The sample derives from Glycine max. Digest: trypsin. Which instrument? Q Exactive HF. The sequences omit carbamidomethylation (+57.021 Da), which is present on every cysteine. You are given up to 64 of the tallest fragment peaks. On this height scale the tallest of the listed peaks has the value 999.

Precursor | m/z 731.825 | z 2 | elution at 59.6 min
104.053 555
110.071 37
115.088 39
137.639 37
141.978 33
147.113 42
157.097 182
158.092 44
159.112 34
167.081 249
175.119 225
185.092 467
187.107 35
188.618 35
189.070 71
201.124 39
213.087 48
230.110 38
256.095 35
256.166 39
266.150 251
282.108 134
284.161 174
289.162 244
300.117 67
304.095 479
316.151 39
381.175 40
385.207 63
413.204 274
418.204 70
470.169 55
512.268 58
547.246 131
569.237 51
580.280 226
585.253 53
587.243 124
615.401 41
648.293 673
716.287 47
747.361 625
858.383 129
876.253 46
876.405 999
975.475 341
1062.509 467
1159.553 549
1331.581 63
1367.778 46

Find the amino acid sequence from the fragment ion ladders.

The precursor ion at m/z 731.825 carries charge 2+, so its neutral mass is 1461.635 Da.

Start at 19.018 (water plus a proton) and follow the y series from the C-terminus:
y1 175.119: +156.101 = R
y2 289.162: +114.043 = N
y3 418.204: +129.042 = E
y4 547.246: +129.042 = E
y5 648.293: +101.047 = T
y6 747.361: +99.068 = V
y7 876.405: +129.044 = E
y8 975.475: +99.070 = V
y9 1062.509: +87.034 = S
y10 1159.553: +97.044 = P
Subtracting the last y ion from MH+: 303.09 = residues not identified by this step

b ladder (N-terminus first), start = proton (1.007):
b2 189.070: +188.063 = tentatively G + M, or S + T, order unknown
b3 304.095: +115.025 = D
b? 587.243: +283.148 = tentatively P + W, order unknown
b? 716.287: +129.044 = E

Reading, N- to C-terminus: <gap 188.063>DPSVEVTEENR (unresolved stretches are given as masses).

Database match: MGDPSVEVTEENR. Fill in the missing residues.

The gap of 188.063 is MG, calculated 188.062.
Total: 1461.641 Da calculated, 1461.635 Da from the precursor.

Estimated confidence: 99%
Peak assignments: 876.405 is y7 | 648.293 is y5 | 747.361 is y6 | 104.053 is imm. M | 1159.553 is y10 | 304.095 is b3 | 1062.509 is y9 | 185.092 is int PS | 975.475 is y8 | 413.204 is int PSVE | 266.150 is int PSV-H2O | 167.081 is int PS-H2O | 289.162 is y2 | 580.280 is y10++ | 175.119 is y1 | 157.097 is int PS-CO | 284.161 is int PSV | 282.108 is int DPS-H2O | 547.246 is y4 | 858.383 is y7-H2O | 587.243 is b6 | 189.070 is b2 | 418.204 is y3 | 300.117 is int DPS | 512.268 is int PSVEV | 470.169 is b5-H2O | 569.237 is b6-H2O | 213.087 is int DP | 716.287 is b7 | 158.092 is y1-NH3 | 316.151 is int SVE | 201.124 is int VT | 187.107 is int SV | 159.112 is int SV-CO